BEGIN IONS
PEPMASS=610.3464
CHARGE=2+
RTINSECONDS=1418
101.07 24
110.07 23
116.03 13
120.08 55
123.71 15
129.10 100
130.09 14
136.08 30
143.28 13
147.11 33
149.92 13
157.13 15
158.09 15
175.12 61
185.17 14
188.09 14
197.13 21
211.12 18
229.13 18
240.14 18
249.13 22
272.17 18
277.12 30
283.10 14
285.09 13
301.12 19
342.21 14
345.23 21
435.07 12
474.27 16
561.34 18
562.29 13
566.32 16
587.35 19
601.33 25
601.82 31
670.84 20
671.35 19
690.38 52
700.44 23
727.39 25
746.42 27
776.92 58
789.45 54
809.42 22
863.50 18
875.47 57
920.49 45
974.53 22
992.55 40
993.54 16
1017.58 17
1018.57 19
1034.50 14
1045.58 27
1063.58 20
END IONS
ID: AREYLLEVAR
Conf.: confident
Close rivals: none
Mods: none; Molecular formula: C54H90N16O16; Calculated monoisotopic mass: 1218.6721 Da; Error: +5.1 ppm; Intensity explained: 34%; Backbone bonds with an ion: 8 of 9; Order not shown by the fragments: A1-R2
What each peak is:
| m/z | ion |
|---|---|
| 175.12 | y1 |
| 345.23 | y3 |
| 474.27 | y4 |
| 587.35 | y5 |
| 700.44 | y6 |
| 863.50 | y7 |
| 992.55 | y8 |
| 746.42 | b6 |
| 875.47 | b7 |
| 974.53 | b8 |
| 1045.58 | b9 |
| 158.09 | y1-NH3 |
| 229.13 | y2-NH3 |
| 342.21 | y6-NH3²⁺ |
| 566.32 | y9-NH3²⁺ |
| 211.12 | b2-NH3 |
| 1017.58 | a9 |
| 601.82 | prec-NH3²⁺ |
| 136.08 | imm. Y |

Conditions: Organism: Desulfofundulus sp. TPOSR. Conditions of this sample: strain: TPOSR (DSM 110707); genome: GCF_011393055.1; material: cells; treatment: lactate (20 mM) as electron donor; time: mid-exponential phase. Proteolysis was carried out with trypsin. Data were collected with HCD fragmentation on Orbitrap Exploris 480.